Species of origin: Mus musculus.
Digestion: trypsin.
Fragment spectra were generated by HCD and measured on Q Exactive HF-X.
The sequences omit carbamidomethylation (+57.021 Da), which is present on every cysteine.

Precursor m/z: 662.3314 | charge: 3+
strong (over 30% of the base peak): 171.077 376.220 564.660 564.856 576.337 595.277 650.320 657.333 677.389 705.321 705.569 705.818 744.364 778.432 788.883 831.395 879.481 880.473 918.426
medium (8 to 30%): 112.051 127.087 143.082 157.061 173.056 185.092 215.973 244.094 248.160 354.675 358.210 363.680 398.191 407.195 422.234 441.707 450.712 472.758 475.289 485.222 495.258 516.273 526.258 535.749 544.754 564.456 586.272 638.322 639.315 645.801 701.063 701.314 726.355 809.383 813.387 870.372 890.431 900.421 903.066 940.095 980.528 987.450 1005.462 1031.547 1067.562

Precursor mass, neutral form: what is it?
The m/z less the proton mass (1.00728), all multiplied by 3, is 1983.972 Da.

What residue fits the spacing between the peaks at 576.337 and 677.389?
Peak-to-peak difference 101.052; matches threonine (T), residue mass 101.048.

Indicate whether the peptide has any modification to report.
None.

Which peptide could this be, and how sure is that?
RLENGSSSSSTTTTTVQTK
Confidence in the match: near certain

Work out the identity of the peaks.
* 778.432 = y7
* 677.389 = y6
* 879.481 = y8
* 918.426 = b9
* 576.337 = y5
* 744.364 = b7
* 831.395 = b8
* 376.220 = y3
* 657.333 = b6
* 595.277 = b12-H2O 2+
* 980.528 = y9
* 475.289 = y4
* 1005.462 = b10
* 987.450 = b10-H2O
* 813.387 = b8-H2O
* 248.160 = y2
* 450.712 = b9-H2O 2+
* 726.355 = b7-H2O
* 407.195 = b8-H2O 2+
* 363.680 = b7-H2O 2+
* 900.421 = b9-H2O
* 890.431 = a9
* 1067.562 = y10
* 127.087 = b2-NH3 2+
* 544.754 = b11-H2O 2+
* 645.801 = b13-H2O 2+
* 358.210 = y3-H2O
* 244.094 = internal EN